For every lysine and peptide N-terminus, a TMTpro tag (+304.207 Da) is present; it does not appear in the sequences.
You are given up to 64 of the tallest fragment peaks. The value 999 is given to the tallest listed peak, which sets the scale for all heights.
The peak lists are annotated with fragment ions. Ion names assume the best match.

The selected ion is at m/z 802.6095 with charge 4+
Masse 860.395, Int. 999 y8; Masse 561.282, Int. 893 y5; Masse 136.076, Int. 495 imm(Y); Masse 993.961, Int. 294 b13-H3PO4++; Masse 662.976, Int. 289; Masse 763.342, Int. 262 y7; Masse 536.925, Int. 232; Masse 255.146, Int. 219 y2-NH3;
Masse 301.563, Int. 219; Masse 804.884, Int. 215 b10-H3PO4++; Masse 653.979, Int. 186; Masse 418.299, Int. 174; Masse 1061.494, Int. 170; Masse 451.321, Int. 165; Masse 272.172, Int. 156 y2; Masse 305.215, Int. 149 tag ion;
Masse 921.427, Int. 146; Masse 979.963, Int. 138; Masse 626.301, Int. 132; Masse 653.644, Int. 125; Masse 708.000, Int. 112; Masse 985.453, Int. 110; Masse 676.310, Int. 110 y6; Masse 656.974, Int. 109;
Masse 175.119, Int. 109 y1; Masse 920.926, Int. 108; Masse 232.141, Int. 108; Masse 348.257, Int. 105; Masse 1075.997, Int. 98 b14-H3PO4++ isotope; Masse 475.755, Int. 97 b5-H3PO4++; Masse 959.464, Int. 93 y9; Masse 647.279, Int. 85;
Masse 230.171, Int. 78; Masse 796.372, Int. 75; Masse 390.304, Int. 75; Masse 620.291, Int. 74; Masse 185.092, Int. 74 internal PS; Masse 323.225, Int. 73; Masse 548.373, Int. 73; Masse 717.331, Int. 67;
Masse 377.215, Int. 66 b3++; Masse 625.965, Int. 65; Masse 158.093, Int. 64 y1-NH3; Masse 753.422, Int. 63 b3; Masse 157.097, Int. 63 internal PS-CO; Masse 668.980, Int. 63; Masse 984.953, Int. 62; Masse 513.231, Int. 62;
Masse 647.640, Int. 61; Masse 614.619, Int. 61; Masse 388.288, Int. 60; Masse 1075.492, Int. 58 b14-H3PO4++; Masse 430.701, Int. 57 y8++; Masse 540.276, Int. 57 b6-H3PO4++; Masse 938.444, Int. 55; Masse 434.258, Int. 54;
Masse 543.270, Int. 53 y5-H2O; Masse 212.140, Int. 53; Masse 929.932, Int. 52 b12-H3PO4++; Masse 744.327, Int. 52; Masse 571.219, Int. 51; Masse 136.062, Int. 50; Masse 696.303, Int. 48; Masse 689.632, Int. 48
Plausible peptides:
1. RYEQS(ph)EEREDYSQYVPSDGTMPR as its M+1 isotope: 0.98
Elemental formula: C126[13C]7H202N35[15N]2O51PS
Calculated mass: 3205.3984 Da
Share of listed intensity explained: 54%
Bonds covered: 8 of 22
Precursor neutral mass: 3206.409 Da (M+1 peak)

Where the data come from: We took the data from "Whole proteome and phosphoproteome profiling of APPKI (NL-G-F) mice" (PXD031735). The sample under study is from Mus musculus. Sample details: material: brain. Proteins were digested with trypsin. MS2 spectra: HCD, acquired on Q Exactive HF.